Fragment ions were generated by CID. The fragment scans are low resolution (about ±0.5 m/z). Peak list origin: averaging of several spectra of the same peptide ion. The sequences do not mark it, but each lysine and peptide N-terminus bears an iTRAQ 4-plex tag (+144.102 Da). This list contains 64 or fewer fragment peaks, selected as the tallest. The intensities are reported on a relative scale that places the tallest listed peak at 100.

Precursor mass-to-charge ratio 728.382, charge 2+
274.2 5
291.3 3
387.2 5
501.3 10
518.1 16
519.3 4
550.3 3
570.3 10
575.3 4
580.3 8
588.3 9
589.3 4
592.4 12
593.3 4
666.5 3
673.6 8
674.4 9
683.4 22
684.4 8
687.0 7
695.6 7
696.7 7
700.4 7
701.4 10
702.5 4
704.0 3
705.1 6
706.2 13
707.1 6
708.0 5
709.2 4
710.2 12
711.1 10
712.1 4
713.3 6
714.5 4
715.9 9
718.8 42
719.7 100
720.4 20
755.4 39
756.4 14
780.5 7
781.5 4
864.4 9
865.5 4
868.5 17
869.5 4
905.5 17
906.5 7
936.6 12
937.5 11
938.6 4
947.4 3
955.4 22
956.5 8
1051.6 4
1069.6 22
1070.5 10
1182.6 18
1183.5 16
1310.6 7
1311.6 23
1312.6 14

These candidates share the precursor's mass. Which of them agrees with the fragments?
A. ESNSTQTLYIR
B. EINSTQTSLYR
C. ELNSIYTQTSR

Pick C, ELNSIYTQTSR. For the b and y ions, the match counts are 2 for A, 8 for B and 12 for C.

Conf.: 99%
Identified fragments:
y5	592.4
y6	755.4
y7	868.5
y8	955.4
y9	1069.6
y10	1182.6
b1	274.2
b2	387.2
b3	501.3
b4	588.3
b5	701.4
b6	864.4
y5-NH3	575.3
y9-H2O	1051.6
b4-H2O	570.3
b5-H2O	683.4
b7-H2O	947.4
prec-H2O²⁺	719.7
b4 iso1	589.3
y5 iso1	593.3
b5-H2O iso1	684.4
b5 iso1	702.5
y6 iso1	756.4
b6 iso1	865.5
y7 iso1	869.5
y8 iso1	956.5
y9 iso1	1070.5
y10 iso1	1183.5